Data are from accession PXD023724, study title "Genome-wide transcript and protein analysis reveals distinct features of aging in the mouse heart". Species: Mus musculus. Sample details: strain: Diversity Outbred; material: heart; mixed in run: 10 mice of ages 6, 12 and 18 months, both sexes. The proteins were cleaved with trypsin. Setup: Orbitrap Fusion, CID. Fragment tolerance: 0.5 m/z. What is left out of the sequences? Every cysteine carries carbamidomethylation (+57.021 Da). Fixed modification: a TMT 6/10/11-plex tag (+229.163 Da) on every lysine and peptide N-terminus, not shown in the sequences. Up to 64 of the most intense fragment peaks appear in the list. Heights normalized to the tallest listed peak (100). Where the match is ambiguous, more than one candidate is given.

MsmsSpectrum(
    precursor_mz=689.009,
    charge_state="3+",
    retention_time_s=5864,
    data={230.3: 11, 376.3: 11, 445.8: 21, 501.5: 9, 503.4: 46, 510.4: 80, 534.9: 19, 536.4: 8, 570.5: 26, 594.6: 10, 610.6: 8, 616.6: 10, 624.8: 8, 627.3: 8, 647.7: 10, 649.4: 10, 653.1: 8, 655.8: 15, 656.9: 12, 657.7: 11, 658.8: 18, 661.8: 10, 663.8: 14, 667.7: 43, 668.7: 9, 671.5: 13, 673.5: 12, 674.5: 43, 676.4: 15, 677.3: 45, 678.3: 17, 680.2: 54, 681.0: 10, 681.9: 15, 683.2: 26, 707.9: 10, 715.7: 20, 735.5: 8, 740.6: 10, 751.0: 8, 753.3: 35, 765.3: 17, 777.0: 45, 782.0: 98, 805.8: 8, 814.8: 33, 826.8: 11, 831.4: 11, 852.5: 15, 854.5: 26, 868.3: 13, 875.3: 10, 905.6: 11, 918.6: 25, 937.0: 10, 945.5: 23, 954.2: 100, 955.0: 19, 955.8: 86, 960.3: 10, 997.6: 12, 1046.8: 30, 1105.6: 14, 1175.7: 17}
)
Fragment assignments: no ion series assigned
ID: unassigned
Neutral mass: 2064.005 Da